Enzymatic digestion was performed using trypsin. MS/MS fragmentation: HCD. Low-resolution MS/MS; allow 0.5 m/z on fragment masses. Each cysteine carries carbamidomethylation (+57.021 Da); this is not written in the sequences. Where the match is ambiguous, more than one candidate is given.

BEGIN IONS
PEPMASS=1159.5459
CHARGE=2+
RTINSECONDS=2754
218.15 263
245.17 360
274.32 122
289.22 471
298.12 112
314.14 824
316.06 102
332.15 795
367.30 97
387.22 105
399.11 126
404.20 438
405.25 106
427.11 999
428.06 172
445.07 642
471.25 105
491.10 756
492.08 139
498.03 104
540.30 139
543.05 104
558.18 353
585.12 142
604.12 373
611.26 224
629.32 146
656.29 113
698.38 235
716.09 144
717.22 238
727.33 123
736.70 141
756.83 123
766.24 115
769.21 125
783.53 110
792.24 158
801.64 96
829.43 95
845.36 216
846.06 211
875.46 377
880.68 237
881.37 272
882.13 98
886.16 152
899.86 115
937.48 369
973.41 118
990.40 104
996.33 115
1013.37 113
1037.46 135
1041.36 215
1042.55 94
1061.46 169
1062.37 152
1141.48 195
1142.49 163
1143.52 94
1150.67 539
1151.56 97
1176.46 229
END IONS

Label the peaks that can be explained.
y2 +AK = 218.15; y3 +A = 289.22; y4 +D = 404.20; y5 +S = 491.10; y6 +L = 604.12; y7 +L = 717.22; y9 +SA = 875.46; y10 +D = 990.40; y11 +A = 1061.46; y12 +D = 1176.46; y17²⁺ = 845.36; y19²⁺ +IA = 937.48; y21²⁺ +SI = 1037.46; b2 +DE = 245.17; b3 +S = 332.15; b4 +I = 445.07; b5 +I = 558.18; b6 +A = 629.32; b7 +S = 716.09; b10 +MGH = 1041.36; y10-NH3 = 973.41; b3-H2O = 314.14; b4-H2O = 427.11; b5-H2O = 540.30; b6-H2O = 611.26; b7-H2O = 698.38; b8-H2O = 829.43; a10 = 1013.37; parent-H2O²⁺ = 1150.67; y4 13C = 405.25; b4-H2O 13C = 428.06; y5 13C = 492.08; b10 13C = 1042.55

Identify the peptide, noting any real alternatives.
DESIIASMGHTDADSALLSDAAK
How sure: high, 99%

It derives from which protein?
N-acetylglucosamine-6-phosphate deacetylase (nagA, O34450), residues 193 to 215.

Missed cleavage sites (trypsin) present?
Zero.

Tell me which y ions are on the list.
y2, y3, y4, y5, y6, y7, y9, y10, y11, y12, y17, y19 and y21.

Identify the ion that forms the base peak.
Ion b4-H2O is the peak at m/z 427.11: the first 4 residues (DESI), charge 1+ after loss of water.